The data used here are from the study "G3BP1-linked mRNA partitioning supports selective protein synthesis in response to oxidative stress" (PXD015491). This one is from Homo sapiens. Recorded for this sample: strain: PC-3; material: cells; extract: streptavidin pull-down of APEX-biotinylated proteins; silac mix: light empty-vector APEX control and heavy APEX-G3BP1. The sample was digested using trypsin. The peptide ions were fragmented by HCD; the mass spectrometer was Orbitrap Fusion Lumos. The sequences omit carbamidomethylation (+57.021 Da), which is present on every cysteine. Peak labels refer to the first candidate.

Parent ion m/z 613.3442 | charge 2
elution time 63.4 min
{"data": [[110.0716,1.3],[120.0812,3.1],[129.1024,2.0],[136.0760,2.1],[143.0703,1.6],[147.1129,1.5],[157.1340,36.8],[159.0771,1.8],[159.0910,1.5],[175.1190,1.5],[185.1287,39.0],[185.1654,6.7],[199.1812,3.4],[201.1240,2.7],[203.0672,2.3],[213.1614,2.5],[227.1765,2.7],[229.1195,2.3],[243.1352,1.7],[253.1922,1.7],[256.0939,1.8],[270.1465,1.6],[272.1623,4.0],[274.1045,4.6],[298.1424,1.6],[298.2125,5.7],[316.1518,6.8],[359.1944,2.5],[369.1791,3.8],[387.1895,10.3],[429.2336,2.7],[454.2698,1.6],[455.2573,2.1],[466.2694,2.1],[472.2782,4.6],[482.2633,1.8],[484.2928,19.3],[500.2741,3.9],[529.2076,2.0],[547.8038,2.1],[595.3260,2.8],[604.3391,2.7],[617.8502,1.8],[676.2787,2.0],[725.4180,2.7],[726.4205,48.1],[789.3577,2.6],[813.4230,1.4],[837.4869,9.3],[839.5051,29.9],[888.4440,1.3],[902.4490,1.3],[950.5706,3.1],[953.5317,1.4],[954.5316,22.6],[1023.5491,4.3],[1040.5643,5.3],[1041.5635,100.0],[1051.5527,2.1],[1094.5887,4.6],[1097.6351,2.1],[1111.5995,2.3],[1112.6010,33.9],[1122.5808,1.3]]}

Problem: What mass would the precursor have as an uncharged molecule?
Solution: By the relation M = (m/z − 1.00728) × 2, M is 1224.674 Da.

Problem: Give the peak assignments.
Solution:
298.2125,y2 +IR[Label:13C(6)15N(4)]
484.2928,y3 +W
726.4205,y5 +LE
839.5051,y6 +L
954.5316,y7 +D
1112.6010,y9 +AS
185.1287,b2 +LA
272.1623,b3 +S
387.1895,b4 +D
500.2741,b5 +L
1041.5635,b9
595.3260,y4-18
1094.5887,y9-18
547.8038,y9-18^2
369.1791,b4-18
482.2633,b5-18
1023.5491,b9-18
157.1340,a2
359.1944,a4
472.2782,a5
604.3391,p-18^2
159.0771,int AS
199.1812,int LL-28
201.1240,int DL-28
203.0672,int SD
227.1765,int LL
229.1195,int DL
243.1352,int LE
256.0939,int ASD-18
274.1045,int ASD
298.1424,int SDL-18
316.1518,int SDL
429.2336,int SDLL
159.0910,immonium W

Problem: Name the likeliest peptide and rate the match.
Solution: LASDLLEWIR[Label:13C(6)15N(4)] [confident, 99%]

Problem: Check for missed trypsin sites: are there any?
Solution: No, none.

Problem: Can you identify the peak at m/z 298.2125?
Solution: You are looking at y2 at m/z 298.2125, which corresponds to the last 2 residues (IR), charge 1+.

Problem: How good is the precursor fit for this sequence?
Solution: The theoretical value, m/z 613.3444, yields a relative error of -0.3 ppm.